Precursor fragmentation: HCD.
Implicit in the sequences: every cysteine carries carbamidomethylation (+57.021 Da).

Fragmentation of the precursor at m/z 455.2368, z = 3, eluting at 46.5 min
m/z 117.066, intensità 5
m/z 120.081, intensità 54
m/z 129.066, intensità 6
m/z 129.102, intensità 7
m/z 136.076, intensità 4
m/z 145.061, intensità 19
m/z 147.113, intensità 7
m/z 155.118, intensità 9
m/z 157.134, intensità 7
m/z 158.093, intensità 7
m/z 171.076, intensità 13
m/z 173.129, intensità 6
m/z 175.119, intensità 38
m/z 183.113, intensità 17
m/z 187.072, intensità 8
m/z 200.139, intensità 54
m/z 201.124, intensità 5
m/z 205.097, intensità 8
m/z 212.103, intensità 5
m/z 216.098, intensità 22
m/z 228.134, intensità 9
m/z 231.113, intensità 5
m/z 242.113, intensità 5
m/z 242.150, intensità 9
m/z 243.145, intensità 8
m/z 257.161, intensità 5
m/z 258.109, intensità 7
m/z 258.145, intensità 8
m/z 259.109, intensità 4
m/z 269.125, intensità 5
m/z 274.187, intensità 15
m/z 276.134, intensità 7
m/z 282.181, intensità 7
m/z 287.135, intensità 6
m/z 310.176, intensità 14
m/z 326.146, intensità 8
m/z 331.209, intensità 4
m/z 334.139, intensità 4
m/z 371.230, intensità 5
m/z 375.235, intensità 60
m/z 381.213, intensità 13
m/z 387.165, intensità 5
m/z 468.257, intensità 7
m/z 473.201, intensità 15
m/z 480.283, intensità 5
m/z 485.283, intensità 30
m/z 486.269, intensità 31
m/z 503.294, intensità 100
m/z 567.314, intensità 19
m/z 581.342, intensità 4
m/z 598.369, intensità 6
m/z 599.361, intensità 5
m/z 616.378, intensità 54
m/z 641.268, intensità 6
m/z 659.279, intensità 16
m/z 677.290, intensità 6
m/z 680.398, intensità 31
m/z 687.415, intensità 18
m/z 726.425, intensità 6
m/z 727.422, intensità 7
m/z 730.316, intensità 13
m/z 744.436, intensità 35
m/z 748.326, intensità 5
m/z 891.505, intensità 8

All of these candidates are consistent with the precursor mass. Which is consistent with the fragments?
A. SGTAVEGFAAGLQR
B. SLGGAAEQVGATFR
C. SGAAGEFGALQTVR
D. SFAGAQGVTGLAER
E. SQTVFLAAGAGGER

Select C (SGAAGEFGALQTVR). Matched b and y ions per candidate: 2 for A, 3 for B, 14 for C, 1 for D and 2 for E.

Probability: 0.99
Assigned peaks: a2+ = 117.066, imm F = 120.081, GA internal = 129.066, b2+ = 145.061, y1-NH3+ = 158.093, TV-CO internal = 173.129, y1+ = 175.119, TV-H2O internal = 183.113, GE internal = 187.072, TV internal = 201.124, FG internal = 205.097, b3+ = 216.098, LQ internal = 242.150, y4-H2O++ = 243.145, y2-NH3+ = 257.161, AGE internal = 258.109, b4-H2O+ = 269.125, y2+ = 274.187, FGA internal = 276.134, b4+ = 287.135, b5-H2O+ = 326.146, GEF internal = 334.139, y3+ = 375.235, b6+ = 473.201, y4-H2O+ = 485.283, y4-NH3+ = 486.269, y4+ = 503.294, y5-H2O+ = 598.369, y5+ = 616.378, b8-H2O+ = 659.279, b8+ = 677.290, y6+ = 687.415, y7-H2O+ = 726.425, b9-H2O+ = 730.316, y7+ = 744.436, b9+ = 748.326, y8+ = 891.505